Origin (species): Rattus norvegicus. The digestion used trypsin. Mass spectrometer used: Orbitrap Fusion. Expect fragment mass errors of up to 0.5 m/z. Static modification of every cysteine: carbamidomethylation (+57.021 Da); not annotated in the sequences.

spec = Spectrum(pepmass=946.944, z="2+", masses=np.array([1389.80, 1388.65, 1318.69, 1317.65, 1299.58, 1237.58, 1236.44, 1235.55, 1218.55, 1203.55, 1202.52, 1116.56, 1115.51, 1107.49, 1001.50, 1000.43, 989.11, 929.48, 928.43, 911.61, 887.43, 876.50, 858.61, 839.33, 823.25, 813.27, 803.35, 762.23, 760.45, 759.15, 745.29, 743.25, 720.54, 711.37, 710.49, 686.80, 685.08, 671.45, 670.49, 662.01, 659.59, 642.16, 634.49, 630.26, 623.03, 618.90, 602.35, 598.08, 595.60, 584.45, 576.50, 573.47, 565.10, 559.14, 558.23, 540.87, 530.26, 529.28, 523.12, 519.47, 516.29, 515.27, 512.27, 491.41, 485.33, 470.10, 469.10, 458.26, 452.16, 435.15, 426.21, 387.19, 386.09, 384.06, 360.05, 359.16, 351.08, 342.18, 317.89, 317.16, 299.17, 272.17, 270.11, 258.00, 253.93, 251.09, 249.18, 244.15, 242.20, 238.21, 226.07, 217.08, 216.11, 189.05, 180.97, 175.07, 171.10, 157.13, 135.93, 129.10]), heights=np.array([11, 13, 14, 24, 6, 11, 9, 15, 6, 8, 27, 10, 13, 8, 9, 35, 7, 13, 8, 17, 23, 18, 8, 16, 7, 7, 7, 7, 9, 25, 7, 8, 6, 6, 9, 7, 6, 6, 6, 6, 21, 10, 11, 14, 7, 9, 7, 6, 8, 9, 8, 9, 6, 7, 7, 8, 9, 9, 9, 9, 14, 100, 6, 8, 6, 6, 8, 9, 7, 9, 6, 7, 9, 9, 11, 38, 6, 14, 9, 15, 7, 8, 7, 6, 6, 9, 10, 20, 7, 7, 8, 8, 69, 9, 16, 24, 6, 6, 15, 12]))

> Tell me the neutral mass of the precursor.
Take the m/z, subtract 1.00728, multiply what remains by 2, and you get 1891.873 Da.

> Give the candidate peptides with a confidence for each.
SQTSTADSDLKEDGVPSR - 99%

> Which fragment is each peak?
y1-H2O 157.13, y1 175.07, b2 216.11, y2-H2O 244.15, b3-H2O 299.17, b3 317.16, y3-NH3 342.18, y3 359.16, y3 iso1 360.05, b4-H2O 386.09, y4 458.26, y5 515.27, y5 iso1 516.29, y6 630.26, y14++ 745.29, y16++ 839.33, y8 887.43, y9 1000.43, y9 iso1 1001.50, y10 1115.51, y10 iso1 1116.56, y11 1202.52, y11 iso1 1203.55, a12 1235.55, y12-H2O 1299.58, y12 1317.65, y12 iso1 1318.69, y13 1388.65, y13 iso1 1389.80

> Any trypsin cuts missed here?
The peptide has 1, after K11.